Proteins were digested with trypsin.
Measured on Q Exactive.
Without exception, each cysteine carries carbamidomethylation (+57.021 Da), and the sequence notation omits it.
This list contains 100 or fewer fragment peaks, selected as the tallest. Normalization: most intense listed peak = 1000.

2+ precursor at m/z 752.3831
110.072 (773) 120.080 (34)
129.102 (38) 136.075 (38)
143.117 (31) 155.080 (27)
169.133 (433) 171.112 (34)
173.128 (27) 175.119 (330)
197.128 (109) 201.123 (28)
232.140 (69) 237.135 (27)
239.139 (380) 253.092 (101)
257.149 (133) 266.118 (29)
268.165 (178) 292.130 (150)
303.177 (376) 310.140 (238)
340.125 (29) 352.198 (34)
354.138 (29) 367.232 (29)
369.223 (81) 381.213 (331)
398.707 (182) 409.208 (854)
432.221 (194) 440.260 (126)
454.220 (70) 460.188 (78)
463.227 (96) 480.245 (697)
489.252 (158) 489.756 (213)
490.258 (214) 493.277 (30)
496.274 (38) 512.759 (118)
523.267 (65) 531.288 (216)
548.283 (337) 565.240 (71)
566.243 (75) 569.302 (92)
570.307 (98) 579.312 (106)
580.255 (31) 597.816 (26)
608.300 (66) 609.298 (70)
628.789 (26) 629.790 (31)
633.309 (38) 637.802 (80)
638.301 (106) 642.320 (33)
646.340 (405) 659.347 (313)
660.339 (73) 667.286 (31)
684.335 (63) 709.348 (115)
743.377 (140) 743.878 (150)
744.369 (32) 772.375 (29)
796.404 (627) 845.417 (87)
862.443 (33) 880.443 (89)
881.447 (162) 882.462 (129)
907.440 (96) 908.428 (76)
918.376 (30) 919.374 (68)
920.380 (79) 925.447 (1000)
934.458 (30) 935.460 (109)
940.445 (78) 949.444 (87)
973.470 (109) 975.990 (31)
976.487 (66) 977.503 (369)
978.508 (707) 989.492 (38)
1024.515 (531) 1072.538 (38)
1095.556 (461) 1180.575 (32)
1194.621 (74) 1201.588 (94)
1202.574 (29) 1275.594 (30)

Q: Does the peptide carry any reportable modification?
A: Yes. To be listed: cyclisation to pyroglutamate on the N-terminus.

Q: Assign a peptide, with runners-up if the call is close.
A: [-17.0265]-QTPVAVEHQVEQR
Confidence in the match: 0.99

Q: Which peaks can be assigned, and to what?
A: 110.07 (imm H) | 143.12 (internal VA-CO) | 169.13 (internal PV-CO) | 171.11 (internal VA) | 175.12 (y1) | 197.13 (internal PV) | 268.17 (internal PVA) | 292.13 (b3-H2O) | 303.18 (y2) | 310.14 (b3) | 367.23 (internal PVAV) | 381.21 (a4) | 398.71 (y6++) | 409.21 (b4) | 432.22 (y3) | 454.22 (y7-H2O++) | 463.23 (y7++) | 480.25 (b5) | 496.27 (internal PVAVE) | 512.76 (y8++) | 531.29 (y4) | 548.28 (y9++) | 579.31 (b6) | 597.82 (y10++) | 642.32 (y5-NH3) | 646.34 (y11++) | 659.35 (y5) | 743.38 (prec-H2O++) | 743.88 (prec-H2O++ isotope) | 796.40 (y6) | 845.42 (b8) | 907.44 (y7-H2O) | 908.43 (y7-NH3) | 925.45 (y7) | 973.47 (b9) | 1024.52 (y8) | 1072.54 (b10) | 1095.56 (y9) | 1194.62 (y10) | 1201.59 (b11)

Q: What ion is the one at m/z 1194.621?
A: The ion y10 gives the peak at m/z 1194.621; it corresponds to the last 10 residues (VAVEHQVEQR), charge 1+.

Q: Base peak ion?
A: For m/z 925.447, the assignment is y7: the last 7 residues (EHQVEQR), charge 1+.